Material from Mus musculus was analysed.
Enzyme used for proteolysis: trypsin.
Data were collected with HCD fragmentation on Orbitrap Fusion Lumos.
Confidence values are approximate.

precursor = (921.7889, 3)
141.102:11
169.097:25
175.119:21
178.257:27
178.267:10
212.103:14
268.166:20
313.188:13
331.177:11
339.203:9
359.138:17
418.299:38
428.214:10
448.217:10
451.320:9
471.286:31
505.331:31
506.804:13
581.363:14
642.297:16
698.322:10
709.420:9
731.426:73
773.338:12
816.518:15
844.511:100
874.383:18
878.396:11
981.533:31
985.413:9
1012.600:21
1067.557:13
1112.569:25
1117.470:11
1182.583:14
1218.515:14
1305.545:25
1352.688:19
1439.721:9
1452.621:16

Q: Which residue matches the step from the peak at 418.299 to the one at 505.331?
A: The separation is 87.032, consistent with serine (S) at residue mass 87.032.

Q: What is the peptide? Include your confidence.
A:
1. [TMTpro]-LSPELPAVAEFSTNETMGHSADR, 0.99

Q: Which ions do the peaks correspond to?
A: 141.102 int. PA-CO, 169.097 int. PA, 175.119 y1, 268.166 int. PAV, 339.203 int. PAVA, 418.299 b1, 448.217 y4, 505.331 b2, 642.297 y6, 731.426 b4, 773.338 y7, 816.518 a5, 844.511 b5, 874.383 y8, 985.413 y9-H2O, 1012.600 b7, 1117.470 y10, 1218.515 y11, 1305.545 y12, 1452.621 y13